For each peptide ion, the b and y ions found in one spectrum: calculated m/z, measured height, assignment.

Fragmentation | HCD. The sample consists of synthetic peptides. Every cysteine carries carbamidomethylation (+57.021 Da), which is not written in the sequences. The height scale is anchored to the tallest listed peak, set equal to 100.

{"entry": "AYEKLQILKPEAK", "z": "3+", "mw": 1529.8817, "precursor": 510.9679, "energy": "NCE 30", "m_z": [147.113,235.108,286.674,343.216,364.150,367.198,423.740,444.245,572.340,584.377,605.329,648.898,685.424,730.430,733.388,798.508,846.472,926.567,959.556,1039.651], "ab": [8,7,17,3,1,7,3,3,100,8,4,25,12,12,32,6,36,4,3,5], "annotation": ["y1","b2","y5²⁺","y6²⁺","b3","b6²⁺","b7²⁺","y4","y5","y10²⁺","b5","y11²⁺","y6","y12²⁺","b6","y7","b7","y8","b8","y9"]}

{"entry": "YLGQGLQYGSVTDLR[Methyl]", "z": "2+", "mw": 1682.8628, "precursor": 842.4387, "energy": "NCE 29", "m_z": [189.135,277.155,302.219,334.176,462.235,518.293,519.256,526.772,617.362,632.340,675.854,704.365,760.399,760.907,761.415,923.462,924.479,1052.537,1165.621,1222.643,1350.701,1382.659,1407.723], "ab": [7,26,51,10,14,13,7,4,10,8,7,28,11,6,83,7,100,82,23,71,3,3,24], "annotation": ["y1","b2","y2","b3","b4","y4","b5","y9²⁺","y5","b6","y12²⁺","y13²⁺","b7","y14²⁺","y7","b8","y8","y9","y10","y11","y12","b13","y13"]}

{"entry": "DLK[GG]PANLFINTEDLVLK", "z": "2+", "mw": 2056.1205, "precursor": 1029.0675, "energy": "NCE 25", "m_z": [260.197,359.265,471.256,472.349,587.376,639.346,753.389,793.943,817.467,866.473,915.012,931.509,971.554,1013.541,1044.594,1126.625,1191.662,1304.746,1418.789,1489.826,1586.879], "ab": [4,2,100,2,1,3,3,14,2,6,23,8,2,3,8,2,12,5,4,2,59], "annotation": ["y2","y3","b3","y4","y5","b5","b6","y14²⁺","y7","b7","y15²⁺","y8","y16²⁺","b8","y9","b9","y10","y11","y12","y13","y14"]}

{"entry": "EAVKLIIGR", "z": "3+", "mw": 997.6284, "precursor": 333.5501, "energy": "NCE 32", "m_z": [173.116,175.119,201.087,232.140,345.224,350.247,458.309,541.334,571.393,699.488], "ab": [1,40,2,68,100,3,23,2,21,5], "annotation": ["y3²⁺","y1","b2","y2","y3","y6²⁺","y4","b5","y5","y6"]}

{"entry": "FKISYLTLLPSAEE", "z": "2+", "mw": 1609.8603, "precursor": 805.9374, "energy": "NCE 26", "m_z": [148.060,276.171,277.103,348.140,389.255,435.172,476.287,532.225,639.350,645.309,667.890,732.403,752.434,758.393,853.482,859.441,966.566,972.525,1079.650,1263.735,1334.772], "ab": [7,4,7,5,2,2,2,100,4,22,1,2,9,2,5,3,18,2,51,2,4], "annotation": ["y1","b2","y2","y3","b3","y4","b4","y5","b5","y6","b12²⁺","y13²⁺","b6","y7","b7","y8","b8","y9","b9","b11","b12"]}

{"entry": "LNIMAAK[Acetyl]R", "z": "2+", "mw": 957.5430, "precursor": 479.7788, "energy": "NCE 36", "m_z": [175.119,228.134,341.218,345.224,416.262,487.299,618.339,731.423,845.466], "ab": [24,89,8,6,18,79,100,52,20], "annotation": ["y1","b2","b3","y2","y3","y4","y5","y6","y7"]}